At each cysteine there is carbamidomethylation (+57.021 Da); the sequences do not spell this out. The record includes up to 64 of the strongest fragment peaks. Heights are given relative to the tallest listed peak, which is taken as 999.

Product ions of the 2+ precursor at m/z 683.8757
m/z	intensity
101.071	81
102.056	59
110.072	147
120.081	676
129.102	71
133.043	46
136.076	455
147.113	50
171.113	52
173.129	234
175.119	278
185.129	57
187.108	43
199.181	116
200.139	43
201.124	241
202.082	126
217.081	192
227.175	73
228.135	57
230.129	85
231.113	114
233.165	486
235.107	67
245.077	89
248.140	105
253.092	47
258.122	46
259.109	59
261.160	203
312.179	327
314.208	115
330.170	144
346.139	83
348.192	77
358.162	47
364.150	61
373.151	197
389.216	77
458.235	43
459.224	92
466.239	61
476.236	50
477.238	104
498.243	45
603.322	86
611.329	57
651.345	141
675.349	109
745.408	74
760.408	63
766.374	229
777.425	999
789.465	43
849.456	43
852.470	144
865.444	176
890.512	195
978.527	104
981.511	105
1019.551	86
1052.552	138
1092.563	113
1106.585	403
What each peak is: 101.07 immonium Q | 102.06 immonium E | 120.08 immonium F | 136.08 immonium Y | 175.12 y1 | 217.08 int SE | 233.17 a2 | 235.11 int FS | 261.16 b2 | 346.14 int FSE-H2O | 348.19 b3 | 364.15 int FSE | 389.22 y6++ | 459.22 b4-H2O | 466.24 y3 | 477.24 b4 | 777.43 y6 | 890.51 y7 | 1019.55 y8 | 1106.59 y9
Peptide matches:
#1 LFSELPTLYQR (0.99)
Mods: none; Precursor error: +5.6 ppm; Measured neutral mass: 1365.737 Da; Order taken from the database: L1-F2, P6-L8, Y9-Q10
Apparently also in the isolation window: QFNLVDAEYLR, 2+, precursor 684.35. Ions: 651.35 y5 | 766.37 y6 | 865.44 y7 | 978.53 y8 | 1092.56 y9

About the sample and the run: Enzyme used for proteolysis: trypsin. Fragmentation was carried out by HCD.